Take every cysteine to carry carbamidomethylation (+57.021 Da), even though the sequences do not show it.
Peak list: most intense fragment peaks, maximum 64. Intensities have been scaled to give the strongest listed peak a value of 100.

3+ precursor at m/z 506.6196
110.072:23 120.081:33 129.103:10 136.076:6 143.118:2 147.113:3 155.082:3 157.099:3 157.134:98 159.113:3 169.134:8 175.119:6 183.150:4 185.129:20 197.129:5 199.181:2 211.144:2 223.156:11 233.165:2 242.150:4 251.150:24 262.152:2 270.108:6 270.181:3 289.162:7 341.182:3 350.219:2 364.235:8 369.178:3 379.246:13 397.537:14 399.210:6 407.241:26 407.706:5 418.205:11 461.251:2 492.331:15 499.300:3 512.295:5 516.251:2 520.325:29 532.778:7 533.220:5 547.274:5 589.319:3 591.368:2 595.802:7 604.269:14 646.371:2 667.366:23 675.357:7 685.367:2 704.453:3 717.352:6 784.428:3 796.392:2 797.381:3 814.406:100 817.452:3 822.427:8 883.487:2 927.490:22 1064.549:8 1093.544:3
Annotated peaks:
y(1) +R 175.119
y(2) +N 289.162
y(3) +E 418.205
y(5) +AD 604.269
y(6) +L 717.352
y(7) +P 814.406
y(7)++ 407.706
y(8) +L 927.490
y(9) +H 1064.549
y(9)++ 532.778
y(10)++ +L 589.319
y(12)++ +GV 667.366
b(2) +AI 185.129
b(3) +G 242.150
y(7)-H2O 796.392
y(7)-NH3 797.381
a(2) 157.134
int GV-CO 129.103
int GV 157.099
int LP-CO 183.150
int LP 211.144
int LH-CO 223.156
int LH 251.150
int IGV 270.181
int VLH 350.219
int LHL 364.235
int GVLH 407.241
Imm-H 110.072
Match: AIGVLHLPLADENR
Probability: 99%
Calculated monoisotopic mass: 1516.8362 Da
Error: +0.5 ppm
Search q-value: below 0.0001
Organism: Photorhabdus laumondii
Observed mass: 1516.837 Da
Order taken from the database: A1-I2, A10-D11

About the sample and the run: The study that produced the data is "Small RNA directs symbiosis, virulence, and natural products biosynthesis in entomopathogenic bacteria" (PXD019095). Organism(s): Photorhabdus laumondii. Proteolysis was carried out with trypsin. Which instrument? Q Exactive.